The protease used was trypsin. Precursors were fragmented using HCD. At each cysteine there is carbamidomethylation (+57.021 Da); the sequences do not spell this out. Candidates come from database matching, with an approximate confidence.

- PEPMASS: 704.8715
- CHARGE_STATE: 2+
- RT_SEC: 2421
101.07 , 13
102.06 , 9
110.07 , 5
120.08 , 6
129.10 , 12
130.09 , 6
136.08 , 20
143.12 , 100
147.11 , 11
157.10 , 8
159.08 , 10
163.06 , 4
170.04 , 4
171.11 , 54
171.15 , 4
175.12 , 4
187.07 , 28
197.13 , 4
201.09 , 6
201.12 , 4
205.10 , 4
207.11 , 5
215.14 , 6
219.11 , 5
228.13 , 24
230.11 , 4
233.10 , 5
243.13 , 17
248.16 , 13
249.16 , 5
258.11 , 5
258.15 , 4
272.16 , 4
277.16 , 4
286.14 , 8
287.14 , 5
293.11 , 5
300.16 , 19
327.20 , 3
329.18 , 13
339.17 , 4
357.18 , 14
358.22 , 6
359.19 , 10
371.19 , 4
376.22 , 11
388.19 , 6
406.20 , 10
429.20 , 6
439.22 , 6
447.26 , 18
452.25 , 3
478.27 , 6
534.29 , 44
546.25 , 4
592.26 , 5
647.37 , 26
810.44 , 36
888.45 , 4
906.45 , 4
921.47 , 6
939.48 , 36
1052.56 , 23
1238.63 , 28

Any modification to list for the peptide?
Nope.

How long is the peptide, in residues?
The peptide has 13 residues.

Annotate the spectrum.
147.11 [y1 +K], 248.16 [y2 +T], 376.22 [y3 +Q], 447.26 [y4 +A], 534.29 [y5 +S], 647.37 [y6 +I], 810.44 [y7 +Y], 939.48 [y8 +E], 1052.56 [y9 +L], 1238.63 [y11 +GE], 171.11 [b2 +AV], 228.13 [b3 +G], 357.18 [b4 +E], 129.10 [y1-H2O], 130.09 [y1-NH3], 359.19 [y3-NH3], 921.47 [y8-H2O], 339.17 [b4-H2O], 452.25 [b5-H2O], 143.12 [a2], 329.18 [a4], 157.10 [int. VG], 159.08 [int. SA], 187.07 [int. GE], 201.12 [int. IS], 215.14 [int. EL-CO], 230.11 [int. QT], 243.13 [int. EL], 249.16 [int. YI-CO], 272.16 [int. ISA], 277.16 [int. YI], 286.14 [int. VGE], 287.14 [int. SAQ], 293.11 [int. EY], 300.16 [int. GEL], 388.19 [int. SAQT], 406.20 [int. LEY], 429.20 [int. GELE], 101.07 [Imm-Q], 102.06 [Imm-E], 136.08 [Imm-Y]

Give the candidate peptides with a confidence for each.
AVGELEYISAQTK (99%)

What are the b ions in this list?
b2, b3 and b4.

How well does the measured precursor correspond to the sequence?
Theoretical m/z 704.8696; mass error +2.8 ppm.

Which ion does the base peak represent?
That's a2 at m/z 143.12, in other words the first 2 residues (AV), charge 1+, minus CO.

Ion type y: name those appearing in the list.
y1, y2, y3, y4, y5, y6, y7, y8, y9 and y11.